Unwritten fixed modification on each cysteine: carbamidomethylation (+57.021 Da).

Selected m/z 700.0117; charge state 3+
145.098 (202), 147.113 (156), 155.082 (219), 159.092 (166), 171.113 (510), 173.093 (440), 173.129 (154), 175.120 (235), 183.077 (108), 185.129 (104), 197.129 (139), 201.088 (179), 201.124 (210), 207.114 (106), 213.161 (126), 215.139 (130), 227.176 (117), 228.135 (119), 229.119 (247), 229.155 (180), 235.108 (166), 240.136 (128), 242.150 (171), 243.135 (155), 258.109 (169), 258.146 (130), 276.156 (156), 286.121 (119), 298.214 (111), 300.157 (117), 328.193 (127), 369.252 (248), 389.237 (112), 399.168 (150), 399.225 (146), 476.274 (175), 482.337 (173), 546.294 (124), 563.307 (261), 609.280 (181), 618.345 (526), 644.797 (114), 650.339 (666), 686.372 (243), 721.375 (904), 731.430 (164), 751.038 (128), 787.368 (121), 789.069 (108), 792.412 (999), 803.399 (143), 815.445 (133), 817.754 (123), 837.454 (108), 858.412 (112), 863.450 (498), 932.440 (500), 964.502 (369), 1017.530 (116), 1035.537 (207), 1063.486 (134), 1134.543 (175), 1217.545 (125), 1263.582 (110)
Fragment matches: 147.11 = y1 +K, 276.16 = y2 +E, 389.24 = y3 +L, 476.27 = y4 +S, 563.31 = y5 +S, 650.34 = y6 +S, 721.38 = y7 +A, 792.41 = y8 +A, 863.45 = y9 +A, 964.50 = y10 +T, 1035.54 = y11 +A, 171.11 = b2 +VA, 399.23 = b4 +LD, 546.29 = b5 +F, 803.40 = b7 +EQ, 932.44 = b8 +E, 1063.49 = b9 +M, 258.15 = y2-H2O, 1017.53 = y11-H2O, 1217.55 = b11-H2O, 145.10 = int(AT-CO), 155.08 = int(AT-H2O), 173.09 = int(AT), 173.13 = int(SL-CO), 185.13 = int(AL), 201.12 = int(SL), 215.14 = int(LE-CO), 229.12 = int(LD), 243.14 = int(LE), 258.11 = int(EQ), 300.16 = int(ALD)
Proposed peptide: VALDFEQEMATAAASSSLEK
Probability correct: 99%
Modified residues: none
Monoisotopic mass: 2096.9936 Da
Bonds covered: 16 of 19
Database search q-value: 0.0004
Protein: Actin (NEMVEDRAFT_v1g169611, A7SEB1)
Species: Nematostella vectensis
Measured neutral mass: 2097.013 Da
Specificity: one end was not made by the enzyme
Order not fixed by the main ion series: V1-A2, L3-D4, E6-Q7

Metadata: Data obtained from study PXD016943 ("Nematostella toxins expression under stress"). The sample was obtained from Nematostella vectensis. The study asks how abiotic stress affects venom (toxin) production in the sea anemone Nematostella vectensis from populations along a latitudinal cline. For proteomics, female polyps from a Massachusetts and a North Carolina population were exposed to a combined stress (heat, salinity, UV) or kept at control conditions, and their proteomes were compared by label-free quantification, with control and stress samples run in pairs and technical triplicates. The sample: material: whole polyps (3 females pooled); strain: North Carolina population; treatment: control (20 °C, normal conditions). Proteins were subjected to digestion with trypsin. Instrument used: Q Exactive. Fragmentation used: HCD.